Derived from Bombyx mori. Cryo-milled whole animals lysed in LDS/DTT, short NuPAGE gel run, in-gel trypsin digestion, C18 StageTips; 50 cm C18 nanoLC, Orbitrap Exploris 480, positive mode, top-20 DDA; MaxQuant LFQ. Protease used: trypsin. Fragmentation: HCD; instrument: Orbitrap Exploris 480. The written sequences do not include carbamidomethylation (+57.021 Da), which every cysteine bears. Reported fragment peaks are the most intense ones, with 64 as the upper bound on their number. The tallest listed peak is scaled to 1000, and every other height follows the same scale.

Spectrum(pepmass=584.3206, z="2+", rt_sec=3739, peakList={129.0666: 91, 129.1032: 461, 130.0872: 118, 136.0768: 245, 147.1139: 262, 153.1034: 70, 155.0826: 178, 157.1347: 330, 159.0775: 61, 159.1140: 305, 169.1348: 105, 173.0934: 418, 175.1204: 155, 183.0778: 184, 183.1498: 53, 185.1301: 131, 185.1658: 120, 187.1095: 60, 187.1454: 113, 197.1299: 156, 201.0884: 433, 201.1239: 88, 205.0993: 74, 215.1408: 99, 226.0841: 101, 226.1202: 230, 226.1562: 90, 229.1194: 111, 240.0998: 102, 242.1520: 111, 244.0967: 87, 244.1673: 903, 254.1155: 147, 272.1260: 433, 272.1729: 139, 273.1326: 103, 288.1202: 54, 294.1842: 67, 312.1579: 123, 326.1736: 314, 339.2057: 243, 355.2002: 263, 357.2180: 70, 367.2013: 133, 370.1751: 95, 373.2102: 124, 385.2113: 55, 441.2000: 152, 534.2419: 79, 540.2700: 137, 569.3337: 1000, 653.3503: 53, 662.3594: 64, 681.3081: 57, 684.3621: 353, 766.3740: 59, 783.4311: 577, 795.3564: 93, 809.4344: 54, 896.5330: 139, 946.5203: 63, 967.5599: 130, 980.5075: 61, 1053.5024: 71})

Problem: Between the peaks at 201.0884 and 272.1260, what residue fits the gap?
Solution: It works out to 71.0376, which fits alanine (A) (residue mass 71.0371).

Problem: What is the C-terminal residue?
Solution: Lysine, symbol K.

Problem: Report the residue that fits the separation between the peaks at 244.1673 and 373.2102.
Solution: gap=129.0429; residue=glutamate (E); residue mass=129.0426

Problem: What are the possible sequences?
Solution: EAAIVDPVEPK [99%]

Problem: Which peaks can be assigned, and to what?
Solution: 147.1139 is y1 | 244.1673 is y2 | 373.2102 is y3 | 569.3337 is y5 | 684.3621 is y6 | 783.4311 is y7 | 967.5599 is y9 | 201.0884 is b2 | 272.1260 is b3 | 385.2113 is b4 | 129.1032 is y1-18 | 130.0872 is y1-17 | 226.1562 is y2-18 | 355.2002 is y3-18 | 183.0778 is b2-18 | 254.1155 is b3-18 | 367.2013 is b4-18 | 173.0934 is a2 | 357.2180 is a4 | 157.1347 is AI-28 internal | 169.1348 is PV-28 internal | 185.1301 is AI internal | 197.1299 is PV internal | 201.1239 is VE-28 internal | 229.1194 is VE internal | 312.1579 is VDP internal | 326.1736 is PVE internal | 441.2000 is DPVE internal

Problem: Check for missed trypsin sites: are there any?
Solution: No site was missed.